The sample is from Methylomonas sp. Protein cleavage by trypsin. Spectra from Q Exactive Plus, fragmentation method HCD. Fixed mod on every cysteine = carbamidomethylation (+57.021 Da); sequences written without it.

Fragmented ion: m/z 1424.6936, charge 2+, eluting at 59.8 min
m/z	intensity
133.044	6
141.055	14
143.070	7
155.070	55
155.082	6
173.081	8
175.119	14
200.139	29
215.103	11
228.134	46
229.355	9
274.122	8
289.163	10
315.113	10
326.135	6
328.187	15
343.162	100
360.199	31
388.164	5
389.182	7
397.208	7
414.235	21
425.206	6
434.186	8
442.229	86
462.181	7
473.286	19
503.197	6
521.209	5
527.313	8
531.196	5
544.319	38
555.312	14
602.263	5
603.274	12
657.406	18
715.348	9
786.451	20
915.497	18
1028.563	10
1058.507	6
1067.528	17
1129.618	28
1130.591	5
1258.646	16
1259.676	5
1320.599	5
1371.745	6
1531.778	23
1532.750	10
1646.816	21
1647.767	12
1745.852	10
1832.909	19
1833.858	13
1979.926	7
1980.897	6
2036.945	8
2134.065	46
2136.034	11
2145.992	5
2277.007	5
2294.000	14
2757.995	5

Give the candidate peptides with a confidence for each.
* NIDVICPGFSVDCLETLEEIALANR, fairly high, 95%

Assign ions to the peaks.
133.044 (immonium C(cam)), 155.082 (internal-PG), 175.119 (y1), 200.139 (a2), 215.103 (internal-DV), 228.134 (b2), 274.122 (internal-IC), 289.163 (y2), 315.113 (internal-CPG), 326.135 (b3-NH3), 328.187 (internal-IDV), 343.162 (b3), 360.199 (y3), 389.182 (internal-PGFS), 414.235 (a4), 425.206 (b4-NH3), 442.229 (b4), 462.181 (internal-CPGF), 473.286 (y4), 544.319 (y5), 555.312 (b5), 603.274 (internal-PGFSVD), 657.406 (y6), 715.348 (b6), 786.451 (y7), 915.497 (y8), 1028.563 (y9), 1058.507 (y19-H2O^2+), 1067.528 (y19^2+), 1129.618 (y10), 1258.646 (y11), 1371.745 (y12), 1531.778 (y13), 1646.816 (y14), 1745.852 (y15), 1832.909 (y16), 2134.065 (y19)

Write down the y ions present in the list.
y1, y2, y3, y4, y5, y6, y7, y8, y9, y10, y11, y12, y13, y14, y15, y16 and y19.

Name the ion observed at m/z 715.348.
The ion b6 gives the peak at m/z 715.348; it corresponds to the first 6 residues (NIDVIC), charge 1+.

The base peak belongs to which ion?
The peak at m/z 343.162 is assigned to b3, which represents the first 3 residues (NID), charge 1+.